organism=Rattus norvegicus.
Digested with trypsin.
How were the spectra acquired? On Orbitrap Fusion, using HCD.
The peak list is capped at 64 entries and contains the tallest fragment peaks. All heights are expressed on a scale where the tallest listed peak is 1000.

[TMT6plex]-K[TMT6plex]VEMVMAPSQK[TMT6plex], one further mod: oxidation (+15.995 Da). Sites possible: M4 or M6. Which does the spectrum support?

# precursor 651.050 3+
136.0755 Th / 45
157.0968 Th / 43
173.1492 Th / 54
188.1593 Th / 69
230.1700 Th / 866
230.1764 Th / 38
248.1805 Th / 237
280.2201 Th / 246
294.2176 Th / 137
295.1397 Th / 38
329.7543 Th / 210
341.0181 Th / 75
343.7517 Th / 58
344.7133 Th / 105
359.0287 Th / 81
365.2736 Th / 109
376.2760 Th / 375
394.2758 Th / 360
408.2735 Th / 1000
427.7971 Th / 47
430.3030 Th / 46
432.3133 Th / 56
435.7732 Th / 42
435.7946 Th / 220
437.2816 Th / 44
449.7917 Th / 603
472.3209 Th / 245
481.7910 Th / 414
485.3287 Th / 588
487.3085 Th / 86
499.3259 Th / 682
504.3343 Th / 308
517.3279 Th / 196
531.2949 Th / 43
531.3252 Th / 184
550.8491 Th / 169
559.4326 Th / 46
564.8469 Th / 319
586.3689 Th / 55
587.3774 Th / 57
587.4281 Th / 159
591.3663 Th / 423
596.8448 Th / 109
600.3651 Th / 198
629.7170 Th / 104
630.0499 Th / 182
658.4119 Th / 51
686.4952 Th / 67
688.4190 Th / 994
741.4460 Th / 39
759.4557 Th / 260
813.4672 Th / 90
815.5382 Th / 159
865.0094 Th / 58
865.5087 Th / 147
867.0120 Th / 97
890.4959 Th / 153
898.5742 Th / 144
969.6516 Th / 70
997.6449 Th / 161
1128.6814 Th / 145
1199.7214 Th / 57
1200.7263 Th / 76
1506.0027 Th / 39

b(4)^2 at 481.7910, b(5)^2 at 531.3252 and y(6) at 890.4959 can be matched with the modification on M4, but not with it on M6. It sits on M4: [TMT6plex]-K[TMT6plex]VEM[Oxidation]VMAPSQK[TMT6plex].

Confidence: 99%
Peak labels: cleaved tag (230.1700), b(1)^2 (294.2176), b(2)^2 (343.7517), y(4)^2 (344.7133), y(1) (376.2760), b(3)^2 (408.2735), b(4)^2 (481.7910), y(2)-NH3 (487.3085), y(2) (504.3343), b(5)^2 (531.3252), a(1) (559.4326), b(1) (587.4281), y(3) (591.3663), b(6)^2 (596.8448), precursor-CH4SO^3 (629.7170), precursor-CH4SO^3 iso1 (630.0499), b(2) (686.4952), y(4) (688.4190), y(5)-H2O (741.4460), y(5) (759.4557), b(3) (815.5382), y(6) (890.4959), b(4)-CH4SO (898.5742), b(5)-CH4SO (997.6449), b(6)-CH4SO (1128.6814), b(7)-CH4SO (1199.7214), b(7)-CH4SO iso1 (1200.7263)